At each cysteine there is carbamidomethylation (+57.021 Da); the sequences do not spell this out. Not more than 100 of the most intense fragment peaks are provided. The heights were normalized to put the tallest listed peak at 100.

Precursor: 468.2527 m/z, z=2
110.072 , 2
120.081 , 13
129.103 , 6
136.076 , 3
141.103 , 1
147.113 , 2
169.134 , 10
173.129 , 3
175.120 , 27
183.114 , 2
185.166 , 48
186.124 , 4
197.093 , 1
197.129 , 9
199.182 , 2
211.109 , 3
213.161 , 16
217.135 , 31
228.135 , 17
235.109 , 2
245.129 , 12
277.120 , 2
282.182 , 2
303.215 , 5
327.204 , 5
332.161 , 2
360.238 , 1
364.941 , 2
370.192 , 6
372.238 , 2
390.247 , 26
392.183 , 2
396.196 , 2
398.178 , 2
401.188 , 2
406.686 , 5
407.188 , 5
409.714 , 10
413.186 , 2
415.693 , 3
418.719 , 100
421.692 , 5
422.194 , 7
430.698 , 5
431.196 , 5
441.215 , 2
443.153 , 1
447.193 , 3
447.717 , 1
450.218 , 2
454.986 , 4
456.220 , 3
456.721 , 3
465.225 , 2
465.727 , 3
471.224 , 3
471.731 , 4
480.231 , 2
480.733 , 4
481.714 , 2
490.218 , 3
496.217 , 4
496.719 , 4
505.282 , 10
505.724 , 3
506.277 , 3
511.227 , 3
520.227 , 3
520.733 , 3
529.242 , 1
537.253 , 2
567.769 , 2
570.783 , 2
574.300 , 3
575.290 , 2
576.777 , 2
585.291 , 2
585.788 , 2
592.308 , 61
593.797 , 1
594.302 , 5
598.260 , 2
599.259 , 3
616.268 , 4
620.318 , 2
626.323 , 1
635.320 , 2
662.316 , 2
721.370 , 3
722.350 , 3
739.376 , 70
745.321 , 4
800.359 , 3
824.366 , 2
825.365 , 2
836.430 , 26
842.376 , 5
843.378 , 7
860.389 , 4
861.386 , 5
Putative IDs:
1. VPFSDSKR (prob. 99%)
Modified residues: none
Formula: C41H66N12O13
Precursor error: +3.9 ppm
Share of listed intensity explained: 58%
Cleavages seen: 6 of 7
From protein: Protein-arginine deiminase type-1 (PADI1, Q9ULC6)
Position in protein: 203-210
Protein's organism: Homo sapiens
Stretches of unproven order: S4-D5
Labelled peaks: imm F at 120.08, a2 at 169.13, y1 at 175.12, b2 at 197.13, PF-28 internal at 217.14, FS internal at 235.11, PF internal at 245.13, y2 at 303.22, PFS internal at 332.16, y6^2+ at 370.19, y3-18 at 372.24, y3 at 390.25, y7-18^2+ at 409.71, y7^2+ at 418.72, y5-18 at 574.30, y5 at 592.31, PFSDSK internal at 662.32, y6-18 at 721.37, y6-17 at 722.35, y6 at 739.38, y7 at 836.43

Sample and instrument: The sample is from Homo sapiens. Spectra were acquired by HCD fragmentation.